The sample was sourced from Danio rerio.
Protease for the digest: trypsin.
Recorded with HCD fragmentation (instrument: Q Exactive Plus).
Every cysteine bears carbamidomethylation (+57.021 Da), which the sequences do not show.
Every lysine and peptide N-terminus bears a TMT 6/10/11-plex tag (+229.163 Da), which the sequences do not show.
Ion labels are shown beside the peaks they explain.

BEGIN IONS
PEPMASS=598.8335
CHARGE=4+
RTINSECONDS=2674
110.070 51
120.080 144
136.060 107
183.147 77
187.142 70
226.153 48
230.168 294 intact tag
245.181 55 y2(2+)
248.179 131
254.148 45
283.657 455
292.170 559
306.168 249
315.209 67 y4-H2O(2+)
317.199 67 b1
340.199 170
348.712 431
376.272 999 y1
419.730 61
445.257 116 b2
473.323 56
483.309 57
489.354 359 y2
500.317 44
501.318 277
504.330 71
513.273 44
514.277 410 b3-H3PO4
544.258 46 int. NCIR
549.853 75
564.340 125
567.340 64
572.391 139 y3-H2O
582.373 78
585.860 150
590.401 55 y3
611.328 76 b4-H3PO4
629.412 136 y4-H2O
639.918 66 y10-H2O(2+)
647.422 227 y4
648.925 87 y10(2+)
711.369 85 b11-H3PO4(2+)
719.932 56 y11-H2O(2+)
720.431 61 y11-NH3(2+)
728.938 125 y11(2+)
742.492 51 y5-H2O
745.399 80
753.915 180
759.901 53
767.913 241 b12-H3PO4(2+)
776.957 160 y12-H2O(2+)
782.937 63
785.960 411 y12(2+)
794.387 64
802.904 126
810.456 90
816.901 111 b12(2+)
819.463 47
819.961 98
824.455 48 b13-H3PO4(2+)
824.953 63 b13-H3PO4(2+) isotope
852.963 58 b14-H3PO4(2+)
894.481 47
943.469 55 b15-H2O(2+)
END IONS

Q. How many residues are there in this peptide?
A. A total of 17 residues.

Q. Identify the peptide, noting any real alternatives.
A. SQS(ph)PINCIRPGILGTLK
Assignment confidence: 0.99
Alternative assignments: none close